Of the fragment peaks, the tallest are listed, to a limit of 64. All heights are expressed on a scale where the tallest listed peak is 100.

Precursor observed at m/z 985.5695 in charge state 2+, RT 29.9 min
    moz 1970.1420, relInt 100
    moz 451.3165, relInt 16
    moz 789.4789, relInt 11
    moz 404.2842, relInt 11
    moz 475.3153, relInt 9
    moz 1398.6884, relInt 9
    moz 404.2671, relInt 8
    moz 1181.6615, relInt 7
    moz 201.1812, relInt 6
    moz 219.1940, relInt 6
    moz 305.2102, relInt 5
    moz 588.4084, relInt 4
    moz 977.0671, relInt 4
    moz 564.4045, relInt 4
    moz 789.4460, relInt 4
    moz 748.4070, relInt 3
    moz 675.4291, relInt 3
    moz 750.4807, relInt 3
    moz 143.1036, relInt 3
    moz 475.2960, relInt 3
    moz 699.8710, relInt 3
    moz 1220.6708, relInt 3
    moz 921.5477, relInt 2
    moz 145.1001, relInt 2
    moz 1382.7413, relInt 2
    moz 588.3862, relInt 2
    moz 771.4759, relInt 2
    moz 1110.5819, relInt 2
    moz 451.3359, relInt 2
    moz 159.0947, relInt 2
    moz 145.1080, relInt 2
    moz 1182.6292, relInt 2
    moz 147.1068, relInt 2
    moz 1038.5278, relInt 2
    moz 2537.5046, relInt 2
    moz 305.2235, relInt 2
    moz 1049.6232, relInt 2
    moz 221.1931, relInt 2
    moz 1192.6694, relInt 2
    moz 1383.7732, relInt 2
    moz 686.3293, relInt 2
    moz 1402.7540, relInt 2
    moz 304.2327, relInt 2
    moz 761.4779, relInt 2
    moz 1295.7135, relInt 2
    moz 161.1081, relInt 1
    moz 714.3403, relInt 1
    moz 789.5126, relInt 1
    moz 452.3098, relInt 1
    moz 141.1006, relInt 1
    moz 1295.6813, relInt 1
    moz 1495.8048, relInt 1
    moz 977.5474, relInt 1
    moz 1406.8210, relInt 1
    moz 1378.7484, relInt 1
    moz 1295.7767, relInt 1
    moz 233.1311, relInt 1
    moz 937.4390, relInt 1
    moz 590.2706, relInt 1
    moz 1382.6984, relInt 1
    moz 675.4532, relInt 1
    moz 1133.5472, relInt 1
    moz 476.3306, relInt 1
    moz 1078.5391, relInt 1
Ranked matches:
1. [iTRAQ8plex]-VALSNPYGNWIK[iTRAQ8plex]	99%
Precursor error: -0.1 ppm
Cleavages seen: 9 of 11
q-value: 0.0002
Observed mass: 1969.124 Da
Residues whose order the peaks leave open: P6-Y7, G8-N9
Annotation: 159.0947 imm(W); 404.2842 b1+; 451.3165 y1+; 475.3153 b2+; 564.4045 y2+; 588.4084 b3+; 675.4291 b4+; 748.4070 y10++; 750.4807 y3+; 771.4759 b5-H2O+; 789.4789 b5+; 921.5477 y5+; 977.0671 parent-NH3++; 1181.6615 y7+; 1192.6694 a9+; 1220.6708 b9+; 1295.7135 y8+; 1382.7413 y9+; 1495.8048 y10+; 1970.1420 parent+

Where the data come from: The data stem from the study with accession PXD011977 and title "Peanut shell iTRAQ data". Biological source: Arachis hypogaea. Recorded for this sample: run type: fraction series; material: shell; extract: high-pH reversed-phase peptide fraction; itraq channels: mixed treatment conditions. Peptides were generated by digestion with trypsin. Instrument for these spectra: TripleTOF 5600.